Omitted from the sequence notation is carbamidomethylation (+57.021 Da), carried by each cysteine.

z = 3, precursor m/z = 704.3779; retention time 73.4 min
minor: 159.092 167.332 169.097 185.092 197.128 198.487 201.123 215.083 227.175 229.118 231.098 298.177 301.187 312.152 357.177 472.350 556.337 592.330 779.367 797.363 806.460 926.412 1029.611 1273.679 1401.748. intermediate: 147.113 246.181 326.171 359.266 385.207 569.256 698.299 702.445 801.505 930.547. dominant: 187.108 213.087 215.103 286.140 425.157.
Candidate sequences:
  DVAVPDIGADEVEVTEILVK, confident, 99%
Mods: none
Elemental formula: C93H155N21O34
Theoretical neutral mass: 2110.1045 Da
Matched intensity: 71%
Backbone bonds with an ion: 13 of 19
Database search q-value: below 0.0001
Order taken from the database: D1-V2, P5-I7, G8-A9, D10-E11, T15-E16
Peak labels: 147.113 y(1) | 185.092 PD-CO internal | 187.108 a(2) | 197.128 VP internal | 201.123 VT internal | 213.087 PD internal | 215.103 b(2) | 227.175 IL internal | 229.118 DI internal | 231.098 TE internal | 246.181 y(2) | 286.140 b(3) | 326.171 PDI internal | 357.177 DIGA internal | 359.266 y(3) | 385.207 b(4) | 472.350 y(4) | 569.256 PDIGAD internal | 702.445 y(6) | 801.505 y(7) | 930.547 y(8) | 1029.611 y(9) | 1273.679 y(11) | 1401.748 y(13)

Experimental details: The proteins were cleaved with trypsin. Fragmentation was carried out by HCD, with Q Exactive HF as the instrument.